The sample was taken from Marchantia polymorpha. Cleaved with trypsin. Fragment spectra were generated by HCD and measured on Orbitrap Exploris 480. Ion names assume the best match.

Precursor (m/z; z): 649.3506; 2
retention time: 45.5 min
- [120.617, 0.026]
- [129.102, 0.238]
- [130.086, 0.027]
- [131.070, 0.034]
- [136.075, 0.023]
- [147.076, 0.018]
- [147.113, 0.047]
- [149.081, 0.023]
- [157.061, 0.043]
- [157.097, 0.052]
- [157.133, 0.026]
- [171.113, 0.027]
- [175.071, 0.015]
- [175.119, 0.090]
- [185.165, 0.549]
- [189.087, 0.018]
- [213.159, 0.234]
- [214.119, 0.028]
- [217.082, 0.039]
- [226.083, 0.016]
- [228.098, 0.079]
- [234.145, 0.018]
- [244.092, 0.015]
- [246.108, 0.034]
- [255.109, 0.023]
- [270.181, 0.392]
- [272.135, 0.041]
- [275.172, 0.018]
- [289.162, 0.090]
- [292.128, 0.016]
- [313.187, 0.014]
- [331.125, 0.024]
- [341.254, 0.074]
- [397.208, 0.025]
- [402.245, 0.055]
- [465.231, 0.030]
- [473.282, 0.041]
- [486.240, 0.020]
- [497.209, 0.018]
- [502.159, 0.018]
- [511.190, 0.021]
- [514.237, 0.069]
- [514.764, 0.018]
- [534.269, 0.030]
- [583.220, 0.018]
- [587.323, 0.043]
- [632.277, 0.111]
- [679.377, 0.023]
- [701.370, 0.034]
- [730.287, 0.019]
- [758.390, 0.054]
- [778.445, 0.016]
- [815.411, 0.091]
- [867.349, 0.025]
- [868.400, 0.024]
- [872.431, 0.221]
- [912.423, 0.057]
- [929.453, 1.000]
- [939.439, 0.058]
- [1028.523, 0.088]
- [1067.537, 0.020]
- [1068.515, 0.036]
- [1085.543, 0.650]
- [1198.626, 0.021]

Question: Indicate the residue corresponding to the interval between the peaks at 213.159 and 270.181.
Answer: A difference of 57.022 is observed; it matches glycine (G), residue mass 57.021.

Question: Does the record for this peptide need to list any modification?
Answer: Negative.

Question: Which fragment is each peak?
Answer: 175.119: y(1)+ +R, 289.162: y(2)+ +N, 402.245: y(3)+ +I, 473.282: y(4)+ +A, 587.323: y(5)+ +N, 701.370: y(6)+ +N, 758.390: y(7)+ +G, 815.411: y(8)+ +G, 872.431: y(9)+ +G, 929.453: y(10)+ +G, 465.231: y(10)++, 1028.523: y(11)+ +V, 514.764: y(11)++, 1085.543: y(12)+ +G, 1198.626: y(13)+ +I, 213.159: b(2)+ +VI, 270.181: b(3)+ +G, 272.135: y(2)-NH3+, 912.423: y(10)-NH3+, 1068.515: y(12)-NH3+, 185.165: a(2)+, 129.102: int GV-CO, 157.097: int GV, 171.113: int IG, 214.119: int GVG

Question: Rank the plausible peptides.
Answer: {"VIGVGGGGNNAINR": "99%"}